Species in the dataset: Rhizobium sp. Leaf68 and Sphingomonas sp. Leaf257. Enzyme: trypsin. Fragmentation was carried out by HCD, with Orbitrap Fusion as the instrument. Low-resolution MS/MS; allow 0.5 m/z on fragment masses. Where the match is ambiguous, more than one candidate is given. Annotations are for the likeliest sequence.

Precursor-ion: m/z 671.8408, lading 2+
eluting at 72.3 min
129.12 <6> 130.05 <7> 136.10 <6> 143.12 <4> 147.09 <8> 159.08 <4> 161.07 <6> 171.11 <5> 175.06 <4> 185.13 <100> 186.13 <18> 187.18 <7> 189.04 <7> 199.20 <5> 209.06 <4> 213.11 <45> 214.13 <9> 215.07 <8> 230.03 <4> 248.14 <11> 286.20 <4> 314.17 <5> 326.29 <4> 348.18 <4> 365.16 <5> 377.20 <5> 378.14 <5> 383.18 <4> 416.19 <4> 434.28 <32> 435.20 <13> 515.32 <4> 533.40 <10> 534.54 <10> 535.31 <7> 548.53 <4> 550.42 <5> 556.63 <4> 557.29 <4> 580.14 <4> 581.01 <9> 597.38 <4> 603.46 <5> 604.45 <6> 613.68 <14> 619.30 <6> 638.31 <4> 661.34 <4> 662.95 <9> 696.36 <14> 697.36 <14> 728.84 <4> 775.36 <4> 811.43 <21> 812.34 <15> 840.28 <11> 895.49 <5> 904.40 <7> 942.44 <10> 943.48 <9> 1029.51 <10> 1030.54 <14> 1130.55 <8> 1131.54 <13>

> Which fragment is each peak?
129.12 -> y1-18; 130.05 -> y1-17; 136.10 -> imm Y; 147.09 -> y1; 159.08 -> imm W; 185.13 -> a2; 213.11 -> b2; 248.14 -> y2; 286.20 -> a3; 314.17 -> b3; 383.18 -> b4-18; 416.19 -> y3-18; 434.28 -> y3; 435.20 -> y3 iso1; 533.40 -> y4; 619.30 -> a6; 662.95 -> p-18^2; 696.36 -> y5; 811.43 -> y6; 942.44 -> y7; 1029.51 -> y8; 1130.55 -> y9

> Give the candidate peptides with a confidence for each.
{"VLTSMDYVWTK": "near certain, 99%"}

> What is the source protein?
Catalase-peroxidase (katG, A0A7Y7UQA1, Sphingomonas sanguinis), residues 675 to 685.

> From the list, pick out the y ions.
y1, y2, y3, y4, y5, y6, y7, y8 and y9.